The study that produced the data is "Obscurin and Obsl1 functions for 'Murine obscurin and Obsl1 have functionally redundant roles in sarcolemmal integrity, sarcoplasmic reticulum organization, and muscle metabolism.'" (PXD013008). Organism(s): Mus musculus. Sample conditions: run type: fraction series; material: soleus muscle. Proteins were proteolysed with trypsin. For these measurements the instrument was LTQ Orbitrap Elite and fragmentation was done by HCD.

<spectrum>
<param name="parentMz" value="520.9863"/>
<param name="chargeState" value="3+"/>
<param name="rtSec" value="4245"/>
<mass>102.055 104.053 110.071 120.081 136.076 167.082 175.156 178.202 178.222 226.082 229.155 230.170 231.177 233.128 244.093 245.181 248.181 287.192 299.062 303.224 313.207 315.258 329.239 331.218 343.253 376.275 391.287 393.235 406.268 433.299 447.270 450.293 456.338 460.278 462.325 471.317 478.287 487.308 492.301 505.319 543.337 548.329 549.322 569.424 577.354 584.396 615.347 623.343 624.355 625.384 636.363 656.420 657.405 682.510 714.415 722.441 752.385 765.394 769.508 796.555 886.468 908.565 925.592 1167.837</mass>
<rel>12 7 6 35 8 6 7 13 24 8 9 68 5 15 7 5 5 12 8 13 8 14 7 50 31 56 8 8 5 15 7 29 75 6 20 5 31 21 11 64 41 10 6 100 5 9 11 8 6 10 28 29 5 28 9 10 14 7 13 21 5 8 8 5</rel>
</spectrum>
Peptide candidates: {"[+229.1629]-ILLLNEMEK[+229.1629]": 0.99}
Modified residues: a TMT 6/10/11-plex tag on the N-terminus and a TMT 6/10/11-plex tag on K9
Molecular formula: C65[13C]8H127N13[15N]2O19S
Theoretical neutral mass: 1559.9362 Da
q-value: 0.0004
Observed mass: 1559.937 Da
Peak identities: 102.055 imm(E), 104.053 imm(M), 226.082 NE-18 internal, 230.170 tag ion, 244.093 NE internal, 315.258 a1, 343.253 b1, 376.275 y1, 456.338 b2, 487.308 y2-18, 505.319 y2, 569.424 b3, 636.363 y3, 682.510 b4, 765.394 y4, 796.555 b5, 908.565 b6-17, 925.592 b6